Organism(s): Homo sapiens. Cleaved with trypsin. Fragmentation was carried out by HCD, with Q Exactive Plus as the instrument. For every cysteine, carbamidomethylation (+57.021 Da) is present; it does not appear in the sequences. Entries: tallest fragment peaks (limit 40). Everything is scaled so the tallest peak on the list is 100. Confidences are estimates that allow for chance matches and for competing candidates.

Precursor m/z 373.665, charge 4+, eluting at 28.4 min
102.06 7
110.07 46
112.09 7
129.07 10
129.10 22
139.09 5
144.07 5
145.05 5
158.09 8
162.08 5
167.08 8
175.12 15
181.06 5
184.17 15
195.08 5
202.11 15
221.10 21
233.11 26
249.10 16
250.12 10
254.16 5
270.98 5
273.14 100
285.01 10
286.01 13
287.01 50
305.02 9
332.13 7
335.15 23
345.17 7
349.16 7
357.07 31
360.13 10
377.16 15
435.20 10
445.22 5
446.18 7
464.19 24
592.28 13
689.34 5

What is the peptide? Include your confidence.
EQHLQS(ph)PKECR (99%)

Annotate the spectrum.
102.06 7 a1
110.07 46 imm(H)
112.09 7 imm(R-NH3)
129.07 10 unassigned
129.10 22 unassigned
139.09 5 unassigned
144.07 5 unassigned
145.05 5 unassigned
158.09 8 y1-NH3
162.08 5 unassigned
167.08 8 unassigned
175.12 15 y1
181.06 5 unassigned
184.17 15 unassigned
195.08 5 unassigned
202.11 15 unassigned
221.10 21 unassigned
233.11 26 unassigned
249.10 16 unassigned
250.12 10 unassigned
254.16 5 unassigned
270.98 5 unassigned
273.14 100 unassigned
285.01 10 unassigned
286.01 13 unassigned
287.01 50 unassigned
305.02 9 unassigned
332.13 7 unassigned
335.15 23 y2
345.17 7 y5++
349.16 7 unassigned
357.07 31 unassigned
360.13 10 unassigned
377.16 15 b3-H2O
435.20 10 unassigned
445.22 5 unassigned
446.18 7 y3-H2O
464.19 24 y3
592.28 13 y4
689.34 5 y5

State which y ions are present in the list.
y1, y2, y3, y4 and y5.

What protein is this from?
Semaphorin-4A (SEMA4A, Q9H3S1), residues 733 to 743.

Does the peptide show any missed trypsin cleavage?
n = 1; after K8.